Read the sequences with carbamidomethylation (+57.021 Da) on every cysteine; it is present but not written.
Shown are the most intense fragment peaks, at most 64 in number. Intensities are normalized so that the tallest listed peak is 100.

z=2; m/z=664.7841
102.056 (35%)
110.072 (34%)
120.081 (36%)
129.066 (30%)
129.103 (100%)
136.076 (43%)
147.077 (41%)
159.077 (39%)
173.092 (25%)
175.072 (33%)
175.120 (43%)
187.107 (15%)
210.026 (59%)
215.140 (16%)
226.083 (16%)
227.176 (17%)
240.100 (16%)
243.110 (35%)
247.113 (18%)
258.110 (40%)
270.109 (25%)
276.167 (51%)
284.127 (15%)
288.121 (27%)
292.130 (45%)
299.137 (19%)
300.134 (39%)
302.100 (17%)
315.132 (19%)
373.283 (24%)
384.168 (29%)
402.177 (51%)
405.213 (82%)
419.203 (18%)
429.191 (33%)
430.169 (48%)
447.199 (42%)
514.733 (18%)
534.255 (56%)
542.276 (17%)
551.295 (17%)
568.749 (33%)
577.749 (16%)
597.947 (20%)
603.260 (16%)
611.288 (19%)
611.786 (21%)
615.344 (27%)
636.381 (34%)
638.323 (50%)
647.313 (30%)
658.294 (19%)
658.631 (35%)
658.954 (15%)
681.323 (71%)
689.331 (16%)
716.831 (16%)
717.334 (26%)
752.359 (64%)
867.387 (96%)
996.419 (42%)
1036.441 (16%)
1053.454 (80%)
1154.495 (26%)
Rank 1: SSTGEDAFEETR
Probability: 0.99
Mods: none
Calculated mass: 1327.5528 Da
Share of listed intensity explained: 44%
Bond coverage: 10 of 11
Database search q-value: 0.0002
Protein match: Uncharacterized protein (AXG93_104s1000, A0A176WR11)
Residues: 319-330
Precursor neutral mass: 1327.554 Da
Order not shown by the fragments: none
Peak labels: immonium E = 102.056 | immonium F = 120.081 | a2+ = 147.077 | b2+ = 175.072 | y1+ = 175.120 | b3-H2O+ = 258.110 | internal-TGE-H2O = 270.109 | y2+ = 276.167 | internal-TGE = 288.121 | internal-GED = 302.100 | b4-H2O+ = 315.132 | y3+ = 405.213 | y4+ = 534.255 | y10-H2O++ = 568.749 | y10++ = 577.749 | y5+ = 681.323 | y6+ = 752.359 | y7+ = 867.387 | y8+ = 996.419 | y9-NH3+ = 1036.441 | y9+ = 1053.454 | y10+ = 1154.495

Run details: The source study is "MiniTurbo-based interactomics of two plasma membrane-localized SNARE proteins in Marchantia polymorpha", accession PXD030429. The sample was sourced from Marchantia polymorpha. The sample was digested using trypsin. Mass spectrometer: Q Exactive. Fragmentation method: HCD.